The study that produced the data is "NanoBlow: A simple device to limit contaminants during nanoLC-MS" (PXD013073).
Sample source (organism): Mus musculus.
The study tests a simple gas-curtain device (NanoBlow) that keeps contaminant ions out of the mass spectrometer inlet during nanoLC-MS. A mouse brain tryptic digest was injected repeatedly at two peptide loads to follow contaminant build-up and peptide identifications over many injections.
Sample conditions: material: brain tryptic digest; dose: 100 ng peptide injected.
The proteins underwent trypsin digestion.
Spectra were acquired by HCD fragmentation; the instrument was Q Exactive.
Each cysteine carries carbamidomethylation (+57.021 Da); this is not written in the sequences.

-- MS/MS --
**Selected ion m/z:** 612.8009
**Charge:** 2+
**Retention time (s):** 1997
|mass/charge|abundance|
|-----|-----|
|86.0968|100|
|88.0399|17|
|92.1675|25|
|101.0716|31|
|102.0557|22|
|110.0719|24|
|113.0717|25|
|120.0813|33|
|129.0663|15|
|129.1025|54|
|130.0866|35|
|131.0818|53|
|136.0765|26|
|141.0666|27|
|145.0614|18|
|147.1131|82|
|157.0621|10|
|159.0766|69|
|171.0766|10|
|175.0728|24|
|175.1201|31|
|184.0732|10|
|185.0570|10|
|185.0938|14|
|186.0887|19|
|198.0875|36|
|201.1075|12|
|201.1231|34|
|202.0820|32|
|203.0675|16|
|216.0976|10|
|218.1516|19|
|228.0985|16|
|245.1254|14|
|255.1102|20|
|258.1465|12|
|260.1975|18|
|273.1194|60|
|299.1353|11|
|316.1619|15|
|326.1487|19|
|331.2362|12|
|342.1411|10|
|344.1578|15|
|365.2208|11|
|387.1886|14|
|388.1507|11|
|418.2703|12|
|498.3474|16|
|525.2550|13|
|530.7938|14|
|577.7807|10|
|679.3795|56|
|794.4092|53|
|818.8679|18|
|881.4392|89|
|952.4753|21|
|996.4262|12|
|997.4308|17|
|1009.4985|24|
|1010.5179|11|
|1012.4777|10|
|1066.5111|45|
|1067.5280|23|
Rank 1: ASGGASDGGFSAIK (0.99)
Elemental formula: C51H81N15O20
Precursor error: +7.4 ppm
Matched intensity: 72%
Cleavages seen: 10 of 13
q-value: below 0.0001
Protein match: Proline dehydrogenase 1, mitochondrial (Prodh, Q9WU79)
Neutral mass: 1223.587 Da
Assignments:
immonium L/I	86.10
immonium D	88.04
internal GA-CO	101.07
immonium F	120.08
internal GA	129.07
y1-H2O	129.10
y1-NH3	130.09
a2	131.08
b2-H2O	141.07
internal SG	145.06
y1	147.11
b2	159.08
internal SD-CO	175.07
internal SGG-H2O	184.07
internal SD-H2O	185.06
internal GGA	186.09
b3-H2O	198.09
internal SGG	202.08
internal SD	203.07
b3	216.10
a4	245.13
b4-H2O	255.11
y2	260.20
b4	273.12
a5	316.16
b5-H2O	326.15
y3	331.24
b5	344.16
y4	418.27
y12-NH3^2	525.26
y7	679.38
y8	794.41
y9	881.44
y10	952.48
y11	1009.50
y12	1066.51